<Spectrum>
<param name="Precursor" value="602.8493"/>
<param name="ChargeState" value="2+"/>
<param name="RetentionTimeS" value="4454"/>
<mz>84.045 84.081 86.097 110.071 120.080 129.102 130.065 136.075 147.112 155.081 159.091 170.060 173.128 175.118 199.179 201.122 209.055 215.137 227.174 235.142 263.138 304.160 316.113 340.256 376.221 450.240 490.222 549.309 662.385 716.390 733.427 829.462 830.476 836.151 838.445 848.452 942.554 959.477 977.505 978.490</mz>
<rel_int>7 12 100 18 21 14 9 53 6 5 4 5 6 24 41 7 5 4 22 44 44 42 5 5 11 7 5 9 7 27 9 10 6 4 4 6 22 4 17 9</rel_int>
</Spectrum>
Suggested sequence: YVLILLADER - 0.99
Matched intensity: 69%
Bonds covered: 6 of 9
Protein: Putative phytochrome sensor protein (NITMOv2_0464, A0A0K2G7K2)
Stretches of unproven order: Y1-V2, A7-D8
What each peak is: {"y1+ +R": 175.118, "y2+ +E": 304.160, "y4+ +AD": 490.222, "y6+ +LL": 716.390, "y8+ +LI": 942.554, "b2+ +YV": 263.138, "b3+ +L": 376.221, "a2+": 235.142, "internal LI-CO": 199.179, "internal LI": 227.174, "internal ADE": 316.113, "internal LIL": 340.256, "immonium E-H2O": 84.045, "immonium L/I": 86.097, "immonium Y": 136.075}

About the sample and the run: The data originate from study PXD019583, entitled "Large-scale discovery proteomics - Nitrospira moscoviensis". Biological source: Nitrospira moscoviensis. Digestion enzyme: trypsin. Measurements were performed with Q Exactive as the instrument.